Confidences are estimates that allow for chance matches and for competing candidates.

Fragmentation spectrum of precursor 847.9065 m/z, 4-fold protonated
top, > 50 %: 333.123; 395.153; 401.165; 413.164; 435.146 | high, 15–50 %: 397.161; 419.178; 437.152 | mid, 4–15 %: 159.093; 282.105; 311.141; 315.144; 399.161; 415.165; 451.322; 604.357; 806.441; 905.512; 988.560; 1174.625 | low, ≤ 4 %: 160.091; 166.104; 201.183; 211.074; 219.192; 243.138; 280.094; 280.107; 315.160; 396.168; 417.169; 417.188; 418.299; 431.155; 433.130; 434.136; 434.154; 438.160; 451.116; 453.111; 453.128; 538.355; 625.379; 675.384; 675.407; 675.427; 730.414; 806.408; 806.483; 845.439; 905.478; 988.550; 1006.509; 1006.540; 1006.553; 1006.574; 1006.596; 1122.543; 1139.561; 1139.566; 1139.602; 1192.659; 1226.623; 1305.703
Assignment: [iTRAQ8plex]-LADAMVTWIEAWDELNSPSDTNSSK[iTRAQ8plex]
Conf.: 0.90
Calculated monoisotopic mass: 3387.6754 Da
Error: -23.1 ppm
Backbone bonds with an ion: 13 of 24
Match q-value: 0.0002
From protein: UDP-arabinopyranose mutase (Ahy_A05g024137, A0A445D5H5)
Taxon: Arachis hypogaea
Neutral mass: 3387.597 Da
Order taken from the database: A2-D3, E10-N16, P18-N22
Fragment annotation: 451.322 [y1], 538.355 [y2], 625.379 [y3], 1139.602 [y8], 1226.623 [y9], 418.299 [b1], 604.357 [b3], 675.407 [b4], 806.441 [b5], 905.512 [b6], 1006.553 [b7], 1192.659 [b8], 1305.703 [b9], 1122.543 [y8-NH3], 988.550 [b7-H2O], 1174.625 [b8-H2O], 159.093 [imm(W)]

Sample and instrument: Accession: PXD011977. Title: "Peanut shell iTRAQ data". Taxon: Arachis hypogaea. Sample conditions: run type: fraction series; material: shell; extract: high-pH reversed-phase peptide fraction; itraq channels: mixed treatment conditions. The digest was prepared with trypsin. Data acquired on TripleTOF 5600.